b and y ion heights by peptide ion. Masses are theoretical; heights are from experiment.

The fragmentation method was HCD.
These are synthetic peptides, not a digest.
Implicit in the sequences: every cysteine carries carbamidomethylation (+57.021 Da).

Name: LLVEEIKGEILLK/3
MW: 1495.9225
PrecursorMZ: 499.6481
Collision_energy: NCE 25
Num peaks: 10
147.113 1 y1
227.175 13 b2
260.197 1 y2
457.308 2 y8^2+
521.829 2 y9^2+
586.350 11 y10^2+
635.884 100 y11^2+
672.429 3 y6
692.427 28 y12^2+
800.524 2 y7

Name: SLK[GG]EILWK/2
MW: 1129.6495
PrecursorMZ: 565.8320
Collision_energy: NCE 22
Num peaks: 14
147.113 36 y1
201.123 32 b2
333.192 51 y2
443.261 40 b3
446.276 28 y3
465.774 100 y6^2+
522.316 21 y7^2+
559.360 13 y4
572.304 9 b4
685.388 16 b5
688.403 52 y5
798.472 38 b6
930.541 79 y6
984.551 40 b7

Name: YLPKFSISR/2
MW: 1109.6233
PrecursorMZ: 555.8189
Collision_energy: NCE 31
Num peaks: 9
175.119 3 y1
277.155 8 b2
369.219 6 y6^2+
417.745 100 y7^2+
462.267 6 y4
474.287 7 y8^2+
609.336 26 y5
737.430 6 y6
834.483 45 y7

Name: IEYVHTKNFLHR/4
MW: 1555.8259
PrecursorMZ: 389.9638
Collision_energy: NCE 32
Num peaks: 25
156.593 9 y2^2+
175.119 67 y1
213.135 4 y3^2+
243.134 12 b2
286.669 9 y4^2+
312.178 100 y2
343.690 3 y5^2+
351.530 28 y8^3+
372.190 5 b6^2+
384.553 5 y9^3+
406.197 1 b3
407.738 9 y6^2+
425.262 68 y3
436.237 3 b7^2+
438.907 5 y10^3+
458.262 21 y7^2+
526.791 55 y8^2+
572.330 54 y4
576.325 16 y9^2+
657.857 5 y10^2+
686.373 51 y5
814.468 23 y6
871.467 2 b7
915.516 33 y7
1052.575 1 y8

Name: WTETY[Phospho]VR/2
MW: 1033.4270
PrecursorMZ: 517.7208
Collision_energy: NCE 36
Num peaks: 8
175.119 48 y1
274.187 17 y2
288.134 6 b2
309.636 3 y4^2+
517.217 31 y3
618.265 98 y4
747.307 37 y5
848.355 100 y6

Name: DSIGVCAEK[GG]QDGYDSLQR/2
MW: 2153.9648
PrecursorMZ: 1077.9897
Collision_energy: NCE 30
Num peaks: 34
175.119 23 y1
203.066 8 b2
303.178 24 y2
316.150 12 b3
373.172 81 b4
416.262 14 y3
472.240 20 b5
503.294 71 y4
541.249 2 y9^2+
618.321 36 y5
632.271 6 b6
662.318 8 y10^2+
703.308 8 b7
726.839 6 y11^2+
762.358 9 y12^2+
781.384 15 y6
832.351 8 b8
838.405 100 y7
842.373 59 y13^2+
891.907 16 y14^2+
920.418 49 y15^2+
953.432 77 y8
976.960 24 y16^2+
1020.476 11 y17^2+
1074.488 10 b9
1081.491 80 y9
1202.547 5 b10
1317.574 7 b11
1323.629 60 y10
1452.671 39 y11
1523.708 43 y12
1683.739 47 y13
1782.807 6 y14
1839.829 10 y15

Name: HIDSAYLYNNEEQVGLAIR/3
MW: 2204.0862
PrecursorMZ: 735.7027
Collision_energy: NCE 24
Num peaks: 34
175.119 24 y1
251.150 6 b2
288.203 14 y2
359.240 32 y3
366.177 3 b3
400.701 5 b7^2+
453.209 3 b4
472.324 8 y4
482.232 8 b8^2+
524.246 10 b5
529.346 100 y5
596.275 16 b10^2+
621.826 3 y11^2+
628.414 36 y6
660.796 22 b11^2+
687.310 54 b6
703.357 3 y12^2+
756.473 43 y7
759.899 4 y13^2+
800.394 82 b7
838.881 5 b14^2+
841.431 3 y14^2+
885.515 47 y8
923.934 3 b16^2+
963.457 42 b8
1014.558 19 y9
1015.995 3 b18^2+
1077.500 11 b9
1128.601 13 y10
1191.543 6 b10
1242.644 12 y11
1320.585 6 b11
1405.707 3 y12
1449.628 5 b12

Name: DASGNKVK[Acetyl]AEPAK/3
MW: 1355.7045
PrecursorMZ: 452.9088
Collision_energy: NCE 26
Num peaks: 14
147.113 3 y1
187.071 18 b2
274.103 2 b3
315.203 11 y3
343.198 1 y6^2+
444.245 2 y4
456.779 3 y8^2+
513.801 5 y9^2+
515.282 6 y5
542.311 23 y10^2+
585.828 100 y11^2+
621.346 2 y12^2+
685.388 8 y6
784.456 5 y7

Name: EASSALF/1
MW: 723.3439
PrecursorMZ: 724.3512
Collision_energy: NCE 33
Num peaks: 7
166.086 18 y1
201.087 91 b2
279.170 81 y2
288.119 53 b3
375.151 35 b4
446.188 100 b5
559.272 23 b6

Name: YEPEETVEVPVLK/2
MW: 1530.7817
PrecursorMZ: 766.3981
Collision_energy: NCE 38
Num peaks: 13
147.113 13 y1
260.197 32 y2
293.113 10 b2
359.265 4 y3
456.318 100 y4
555.386 16 y5
620.345 3 y11^2+
684.429 13 y6
783.497 8 y7
884.545 10 y8
1013.588 10 y9
1142.630 6 y10
1239.683 3 y11

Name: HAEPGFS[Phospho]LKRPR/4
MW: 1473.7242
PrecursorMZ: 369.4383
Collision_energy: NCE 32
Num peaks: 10
175.119 46 y1
209.103 72 b2
214.640 2 y3^2+
272.172 28 y2
278.688 11 y4^2+
335.230 15 y5^2+
338.146 100 b3
428.273 6 y3
492.220 16 b5
556.368 5 y4

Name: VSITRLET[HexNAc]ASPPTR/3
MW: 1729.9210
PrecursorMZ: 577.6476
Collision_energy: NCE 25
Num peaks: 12
175.119 9 y1
187.108 37 b2
235.640 35 y4^2+
279.156 8 y5^2+
373.219 8 y3
400.237 12 b7^2+
470.272 93 y4
557.304 53 y5
716.376 50 y11^2+
772.918 100 y12^2+
799.467 35 b7
816.434 49 y13^2+